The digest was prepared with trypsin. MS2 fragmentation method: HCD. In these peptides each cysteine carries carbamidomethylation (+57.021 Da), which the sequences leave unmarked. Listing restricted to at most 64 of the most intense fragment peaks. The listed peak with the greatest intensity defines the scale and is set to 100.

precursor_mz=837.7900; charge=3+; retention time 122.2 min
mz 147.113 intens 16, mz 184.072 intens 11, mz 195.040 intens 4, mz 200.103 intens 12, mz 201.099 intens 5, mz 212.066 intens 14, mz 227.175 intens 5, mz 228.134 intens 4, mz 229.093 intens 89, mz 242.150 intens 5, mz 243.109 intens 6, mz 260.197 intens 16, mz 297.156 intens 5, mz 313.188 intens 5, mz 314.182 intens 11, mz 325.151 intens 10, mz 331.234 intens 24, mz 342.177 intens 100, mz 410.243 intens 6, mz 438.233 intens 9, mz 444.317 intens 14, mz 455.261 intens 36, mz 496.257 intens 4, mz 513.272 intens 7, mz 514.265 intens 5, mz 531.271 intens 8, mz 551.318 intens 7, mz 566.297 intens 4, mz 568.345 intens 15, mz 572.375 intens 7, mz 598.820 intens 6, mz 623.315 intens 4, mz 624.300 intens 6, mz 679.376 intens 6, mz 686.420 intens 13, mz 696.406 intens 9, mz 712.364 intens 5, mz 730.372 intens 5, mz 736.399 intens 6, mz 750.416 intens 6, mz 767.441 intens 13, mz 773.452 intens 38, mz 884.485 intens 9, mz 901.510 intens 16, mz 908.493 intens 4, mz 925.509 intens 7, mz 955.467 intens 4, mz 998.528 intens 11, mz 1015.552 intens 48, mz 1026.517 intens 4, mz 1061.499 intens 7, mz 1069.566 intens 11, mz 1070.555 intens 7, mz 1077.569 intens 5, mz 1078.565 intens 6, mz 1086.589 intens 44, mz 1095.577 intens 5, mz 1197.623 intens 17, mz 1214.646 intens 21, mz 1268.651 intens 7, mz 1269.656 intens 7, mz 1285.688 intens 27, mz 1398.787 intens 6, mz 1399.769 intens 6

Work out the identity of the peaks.
y1+ 147.113
y2+ 260.197
y3+ 331.234
y4+ 444.317
y5+ 572.375
y6+ 686.420
y7+ 773.452
y8+ 901.510
y9+ 1015.552
y10+ 1086.589
y11+ 1214.646
y12+ 1285.688
y14++ 750.416
b2+ 229.093
b3+ 342.177
b4+ 455.261
b5+ 568.345
b6+ 696.406
b7+ 767.441
b9+ 925.509
y8-NH3+ 884.485
y9-NH3+ 998.528
y10-NH3+ 1069.566
y11-NH3+ 1197.623
y11-H2O++ 598.820
y12-NH3+ 1268.651
b2-NH3+ 212.066
b3-NH3+ 325.151
b4-NH3+ 438.233
b5-NH3+ 551.318
b6-NH3+ 679.376
b11-H2O+ 1095.577
a2+ 201.099
a3+ 314.182
int(QA) 200.103
int(IL) 227.175
int(NI) 228.134
int(LQ) 242.150
int(NQ) 243.109
int(LQA) 313.188
y12-NH3+ iso1 1269.656

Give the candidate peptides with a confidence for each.
NNILLQAGTSTLAQANQSNQLALK
Assignment confidence: 99%
Not ruled out: none close

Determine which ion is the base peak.
mz=342.177; ion=b3+; description=the first 3 residues (NNI), charge 1+